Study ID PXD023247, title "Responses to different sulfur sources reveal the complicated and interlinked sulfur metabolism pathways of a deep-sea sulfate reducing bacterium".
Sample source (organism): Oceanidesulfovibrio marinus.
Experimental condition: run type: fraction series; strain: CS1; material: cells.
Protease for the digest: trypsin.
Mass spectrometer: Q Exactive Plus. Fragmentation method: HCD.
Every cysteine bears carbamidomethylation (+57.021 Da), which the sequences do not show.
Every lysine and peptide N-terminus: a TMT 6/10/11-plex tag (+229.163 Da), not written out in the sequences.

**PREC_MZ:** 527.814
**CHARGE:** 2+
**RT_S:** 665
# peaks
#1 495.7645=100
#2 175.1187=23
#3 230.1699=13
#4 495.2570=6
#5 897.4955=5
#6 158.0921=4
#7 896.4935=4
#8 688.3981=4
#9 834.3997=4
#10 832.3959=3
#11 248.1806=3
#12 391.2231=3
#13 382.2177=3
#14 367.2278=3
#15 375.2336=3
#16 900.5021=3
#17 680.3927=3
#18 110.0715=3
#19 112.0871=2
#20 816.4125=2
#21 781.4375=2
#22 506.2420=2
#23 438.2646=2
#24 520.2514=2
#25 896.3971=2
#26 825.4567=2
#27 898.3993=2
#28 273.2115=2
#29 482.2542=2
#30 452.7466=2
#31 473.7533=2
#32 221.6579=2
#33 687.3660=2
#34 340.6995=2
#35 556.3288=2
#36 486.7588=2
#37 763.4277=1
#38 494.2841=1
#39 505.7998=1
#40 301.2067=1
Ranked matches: {"HALETVR": "confident"}
Modified residues: only the fixed ones
Share of listed intensity explained: 31%
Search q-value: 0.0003
Taxon: Oceanidesulfovibrio marinus
Order not fixed by the main ion series: L3-E4
Explained peaks: 110.0715 imm. H, 112.0871 imm. R-NH3, 158.0921 y1-NH3, 175.1187 y1, 230.1699 whole tag, 340.6995 b4 2+, 367.2278 b1, 375.2336 y3, 382.2177 b5-H2O 2+, 391.2231 b5 2+, 438.2646 b2, 680.3927 b4, 688.3981 y6, 763.4277 b5-H2O, 781.4375 b5